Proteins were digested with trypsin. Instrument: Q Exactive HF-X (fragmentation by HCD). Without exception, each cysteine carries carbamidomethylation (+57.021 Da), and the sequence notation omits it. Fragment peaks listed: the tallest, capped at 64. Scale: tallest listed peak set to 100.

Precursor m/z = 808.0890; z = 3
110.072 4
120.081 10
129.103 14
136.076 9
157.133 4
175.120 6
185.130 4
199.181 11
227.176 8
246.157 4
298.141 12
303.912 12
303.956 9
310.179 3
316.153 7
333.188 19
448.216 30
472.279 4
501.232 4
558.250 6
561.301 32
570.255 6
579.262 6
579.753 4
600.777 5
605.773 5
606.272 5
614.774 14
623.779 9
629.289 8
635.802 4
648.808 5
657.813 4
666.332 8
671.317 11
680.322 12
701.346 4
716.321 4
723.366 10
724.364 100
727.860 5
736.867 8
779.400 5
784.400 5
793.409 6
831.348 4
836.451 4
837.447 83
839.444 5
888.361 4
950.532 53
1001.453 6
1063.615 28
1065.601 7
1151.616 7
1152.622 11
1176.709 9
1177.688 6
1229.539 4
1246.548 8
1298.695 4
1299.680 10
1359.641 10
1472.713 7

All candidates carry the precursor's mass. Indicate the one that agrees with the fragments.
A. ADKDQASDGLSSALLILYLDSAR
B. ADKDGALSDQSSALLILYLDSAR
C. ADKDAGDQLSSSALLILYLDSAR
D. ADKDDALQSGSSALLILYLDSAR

Pick A, ADKDQASDGLSSALLILYLDSAR.

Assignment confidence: almost certain, 99%
Peaks accounted for: Imm-Y (136.076); internal-AL-CO (157.133); y1 (175.120); internal-AL (185.130); internal-LL-CO (199.181); internal-LL (227.176); y2 (246.157); b3-NH3 (298.141); internal-LDS (316.153); y3 (333.188); y4 (448.216); b10²⁺ (501.232); b5 (558.250); y5 (561.301); b12-H2O²⁺ (579.262); b12-NH3²⁺ (579.753); b13-H2O²⁺ (614.774); b13²⁺ (623.779); b6 (629.289); b14-H2O²⁺ (671.317); b14²⁺ (680.322); b7 (716.321); y6 (724.364); b15-H2O²⁺ (727.860); b15²⁺ (736.867); b16-H2O²⁺ (784.400); b16²⁺ (793.409); b8 (831.348); y7 (837.447); b9 (888.361); y8 (950.532); b10 (1001.453); y9 (1063.615); y10 (1176.709); b13-NH3 (1229.539); b13 (1246.548); b14 (1359.641); b15 (1472.713)